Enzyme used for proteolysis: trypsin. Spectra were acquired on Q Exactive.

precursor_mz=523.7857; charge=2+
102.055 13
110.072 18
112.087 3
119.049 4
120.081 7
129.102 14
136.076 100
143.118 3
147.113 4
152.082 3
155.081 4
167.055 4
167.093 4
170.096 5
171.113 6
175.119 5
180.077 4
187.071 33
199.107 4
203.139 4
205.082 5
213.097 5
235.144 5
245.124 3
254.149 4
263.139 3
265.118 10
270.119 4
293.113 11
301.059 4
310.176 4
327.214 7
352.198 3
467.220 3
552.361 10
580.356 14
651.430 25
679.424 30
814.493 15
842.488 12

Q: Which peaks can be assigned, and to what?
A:
136.076 → imm. Y
187.071 → y2-H2O
679.424 → b7
651.430 → a7
814.493 → a8
580.356 → b6
102.055 → imm. E
842.488 → b8
293.113 → int. YE
265.118 → int. YE-CO
552.361 → a6
327.214 → b3
171.113 → b2
205.082 → y2
235.144 → int. VY-CO
155.081 → int. PG
254.149 → int. PGV
143.118 → a2
263.139 → int. VY
112.087 → imm. R-NH3

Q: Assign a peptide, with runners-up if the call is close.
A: {"GLRPGVVYEG": "99%"}

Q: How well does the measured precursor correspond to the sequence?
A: The expected m/z is 523.7851, making the error +1.1 ppm.